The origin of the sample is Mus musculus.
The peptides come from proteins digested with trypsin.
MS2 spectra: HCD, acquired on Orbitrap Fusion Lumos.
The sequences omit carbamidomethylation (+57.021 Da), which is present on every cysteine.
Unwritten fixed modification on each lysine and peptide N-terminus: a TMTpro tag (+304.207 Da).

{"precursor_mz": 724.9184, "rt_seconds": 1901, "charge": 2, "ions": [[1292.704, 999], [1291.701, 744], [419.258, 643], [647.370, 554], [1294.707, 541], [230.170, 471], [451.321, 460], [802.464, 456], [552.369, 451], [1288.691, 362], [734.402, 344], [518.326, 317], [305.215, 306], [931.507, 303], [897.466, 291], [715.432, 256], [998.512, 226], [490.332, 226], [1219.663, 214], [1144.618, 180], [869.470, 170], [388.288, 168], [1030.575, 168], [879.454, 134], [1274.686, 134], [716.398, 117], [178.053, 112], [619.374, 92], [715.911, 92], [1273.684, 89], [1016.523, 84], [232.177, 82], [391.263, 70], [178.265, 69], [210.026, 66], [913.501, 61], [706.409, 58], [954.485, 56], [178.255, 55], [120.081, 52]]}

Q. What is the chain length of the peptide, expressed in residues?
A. Residues: 7.

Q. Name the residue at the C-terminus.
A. Lysine [K].

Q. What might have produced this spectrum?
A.
1) NVESYTK (confidence 99%)

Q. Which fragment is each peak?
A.
- y1, 451.321
- y2, 552.369
- y3, 715.432
- y4, 802.464
- y5, 931.507
- y6, 1030.575
- b1, 419.258
- b2, 518.326
- b3, 647.370
- b4, 734.402
- b5, 897.466
- b6, 998.512
- y5-H2O, 913.501
- b5-H2O, 879.454
- a1, 391.263
- a2, 490.332
- a3, 619.374
- a4, 706.409
- a5, 869.470
- prec-H2O²⁺, 715.911
- prec-NH3²⁺, 716.398
- tag ion, 305.215

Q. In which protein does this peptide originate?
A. Dolichyl-diphosphooligosaccharide--protein glycosyltransferase subunit 1 (Rpn1, Q91YQ5), residues 182 to 188.

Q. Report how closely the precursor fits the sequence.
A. Calculated m/z 724.9157 implies an error of +3.8 ppm.

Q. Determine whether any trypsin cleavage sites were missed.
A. No.

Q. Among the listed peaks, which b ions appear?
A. b1, b2, b3, b4, b5 and b6.